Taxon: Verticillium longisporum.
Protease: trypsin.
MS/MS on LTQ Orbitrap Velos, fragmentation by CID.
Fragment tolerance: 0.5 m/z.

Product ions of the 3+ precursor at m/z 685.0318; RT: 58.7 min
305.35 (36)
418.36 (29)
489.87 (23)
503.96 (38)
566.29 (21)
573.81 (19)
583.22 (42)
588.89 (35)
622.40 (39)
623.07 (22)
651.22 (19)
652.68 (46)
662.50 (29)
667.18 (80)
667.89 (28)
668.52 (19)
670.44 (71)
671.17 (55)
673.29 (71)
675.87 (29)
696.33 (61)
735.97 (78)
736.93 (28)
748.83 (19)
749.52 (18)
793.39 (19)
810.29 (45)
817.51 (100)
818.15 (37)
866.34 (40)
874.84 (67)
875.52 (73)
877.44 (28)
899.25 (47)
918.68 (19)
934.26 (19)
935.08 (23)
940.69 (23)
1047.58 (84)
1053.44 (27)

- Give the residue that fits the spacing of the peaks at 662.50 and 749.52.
  For a gap of 87.02, the match is serine (S), with residue mass 87.03.

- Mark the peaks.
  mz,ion
305.35,y3 +SAK
418.36,y4 +L
662.50,y6 +MI
749.52,y7 +S
877.44,y8 +Q
1047.58,y10 +GI
573.81,y11²⁺ +V
622.40,y12²⁺ +P
735.97,y14²⁺ +IN
817.51,y15²⁺ +Y
899.25,y16²⁺ +Y
583.22,b5
810.29,b7 +IN
503.96,b9²⁺ +PV
588.89,b11²⁺ +GI
652.68,b12²⁺ +Q
874.84,b16²⁺
918.68,b17²⁺ +S
566.29,b5-NH3
793.39,b7-NH3
696.33,b6 or b13²⁺

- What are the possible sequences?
  - ANAYYINPVGIQSMILSAK, probability 0.99

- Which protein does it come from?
  glucan endo-1,3-beta-D-glucosidase (BN1708_001925, A0A0G4KD97), residues 229 to 247; number of other genes with the same peptide: 5.

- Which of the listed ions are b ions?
  b5, b7, b9, b11, b12, b16 and b17.